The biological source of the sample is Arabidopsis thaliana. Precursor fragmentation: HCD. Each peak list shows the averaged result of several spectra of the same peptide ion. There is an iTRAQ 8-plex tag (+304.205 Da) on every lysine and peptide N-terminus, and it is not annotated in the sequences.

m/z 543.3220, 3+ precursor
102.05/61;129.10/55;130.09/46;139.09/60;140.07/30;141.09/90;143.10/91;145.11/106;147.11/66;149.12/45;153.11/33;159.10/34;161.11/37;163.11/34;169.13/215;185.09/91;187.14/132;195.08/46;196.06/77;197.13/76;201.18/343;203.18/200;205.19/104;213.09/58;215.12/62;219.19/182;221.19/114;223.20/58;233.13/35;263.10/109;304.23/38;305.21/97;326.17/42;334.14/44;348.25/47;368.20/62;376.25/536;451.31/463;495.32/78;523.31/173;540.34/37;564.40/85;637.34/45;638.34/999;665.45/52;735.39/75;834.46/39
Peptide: AFDPVETIK
Chance of being right: 0.99
PTMs: only the fixed ones
Monoisotopic mass: 1626.9442 Da
Protein: Beta carbonic anhydrase 1, chloroplastic (BCA1, P27140)
Residues: 125-133
Organism: Arabidopsis thaliana
Residues the ladder does not order: none
Ions assigned:
  102.05 imm(E)
  169.13 internal PV-CO
  185.09 internal DP-CO
  197.13 internal PV
  213.09 internal DP
  263.10 internal FD
  305.21 intact tag
  326.17 internal PVE
  348.25 a1
  376.25 b1
  451.31 y1
  495.32 a2
  523.31 b2
  564.40 y2
  638.34 b3
  665.45 y3
  735.39 b4
  834.46 b5